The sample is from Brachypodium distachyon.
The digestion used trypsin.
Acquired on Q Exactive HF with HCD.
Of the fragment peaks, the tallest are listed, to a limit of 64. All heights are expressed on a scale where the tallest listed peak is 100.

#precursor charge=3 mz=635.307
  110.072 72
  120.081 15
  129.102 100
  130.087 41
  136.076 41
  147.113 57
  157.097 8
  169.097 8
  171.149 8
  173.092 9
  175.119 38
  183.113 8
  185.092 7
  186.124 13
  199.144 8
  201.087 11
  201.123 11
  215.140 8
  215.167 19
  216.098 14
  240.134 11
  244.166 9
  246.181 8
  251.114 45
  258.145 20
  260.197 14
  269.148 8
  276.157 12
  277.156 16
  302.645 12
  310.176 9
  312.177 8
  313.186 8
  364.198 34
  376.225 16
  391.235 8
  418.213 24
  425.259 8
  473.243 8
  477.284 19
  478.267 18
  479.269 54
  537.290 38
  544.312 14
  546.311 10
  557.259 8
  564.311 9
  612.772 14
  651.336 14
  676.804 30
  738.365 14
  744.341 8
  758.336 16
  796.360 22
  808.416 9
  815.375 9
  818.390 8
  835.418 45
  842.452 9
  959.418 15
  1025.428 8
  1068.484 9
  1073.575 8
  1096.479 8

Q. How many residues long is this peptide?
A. It contains 14 residues.

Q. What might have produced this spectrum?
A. FYRAEEYHQQYLEK, almost certain

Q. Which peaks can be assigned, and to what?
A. 129.102 = y1-H2O+, 110.072 = immonium H, 147.113 = y1+, 130.087 = y1-NH3+, 136.076 = immonium Y, 676.804 = b10++, 796.360 = b6+, 258.145 = y2-H2O+, 758.336 = b11++, 959.418 = b7+, 120.081 = immonium F, 612.772 = b9++, 276.157 = y2+, 808.416 = y6+, 1068.484 = a8+, 1096.479 = b8+, 473.243 = y7++

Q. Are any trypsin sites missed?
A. 1, C-terminal to R3.

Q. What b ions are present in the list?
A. b6, b7, b8, b9, b10 and b11.

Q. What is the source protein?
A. peptide-methionine (S)-S-oxide reductase (LOC100824310, A0A0Q3HWK4), residues 223 to 236.